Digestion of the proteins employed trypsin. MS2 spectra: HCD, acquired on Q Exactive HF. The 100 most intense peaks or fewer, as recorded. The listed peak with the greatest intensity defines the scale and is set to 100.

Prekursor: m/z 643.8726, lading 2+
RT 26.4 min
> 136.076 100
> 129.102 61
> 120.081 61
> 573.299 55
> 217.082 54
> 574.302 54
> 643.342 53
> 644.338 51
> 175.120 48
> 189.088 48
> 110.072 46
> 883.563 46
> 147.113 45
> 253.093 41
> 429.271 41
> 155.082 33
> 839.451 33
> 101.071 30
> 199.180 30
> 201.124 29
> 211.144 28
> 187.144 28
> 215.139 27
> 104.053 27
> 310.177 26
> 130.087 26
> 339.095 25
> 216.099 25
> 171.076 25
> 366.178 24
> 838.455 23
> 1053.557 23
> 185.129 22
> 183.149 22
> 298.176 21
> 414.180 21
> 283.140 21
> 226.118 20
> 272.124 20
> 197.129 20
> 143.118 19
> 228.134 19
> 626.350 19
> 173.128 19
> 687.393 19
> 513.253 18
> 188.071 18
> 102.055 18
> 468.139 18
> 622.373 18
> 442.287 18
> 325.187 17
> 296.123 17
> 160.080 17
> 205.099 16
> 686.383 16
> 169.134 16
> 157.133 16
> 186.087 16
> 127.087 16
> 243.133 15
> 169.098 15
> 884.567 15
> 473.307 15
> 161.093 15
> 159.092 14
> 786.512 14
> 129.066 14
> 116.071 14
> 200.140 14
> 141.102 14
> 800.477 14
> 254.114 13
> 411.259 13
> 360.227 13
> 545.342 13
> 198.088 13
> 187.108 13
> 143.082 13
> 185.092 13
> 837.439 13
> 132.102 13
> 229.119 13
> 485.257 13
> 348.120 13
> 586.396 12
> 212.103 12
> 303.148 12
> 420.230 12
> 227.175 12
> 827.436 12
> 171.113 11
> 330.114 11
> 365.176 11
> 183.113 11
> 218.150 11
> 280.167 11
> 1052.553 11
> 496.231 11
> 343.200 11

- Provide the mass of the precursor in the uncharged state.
  Neutral mass: 1285.731 Da; formula: (m/z − 1.00728) × 2.

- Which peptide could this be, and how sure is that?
  STTNPSLILAAAK [high, 90%]

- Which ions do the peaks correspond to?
  129.102 y1-H2O | 130.087 y1-NH3 | 147.113 y1 | 161.093 a2 | 171.076 b2-H2O | 189.088 b2 | 200.140 y2-H2O | 201.124 y2-NH3 | 218.150 y2 | 272.124 b3-H2O | 343.200 y4-NH3 | 360.227 y4 | 442.287 y9^2 | 473.307 y5 | 586.396 y6 | 786.512 y8 | 883.563 y9 | 884.567 y9+i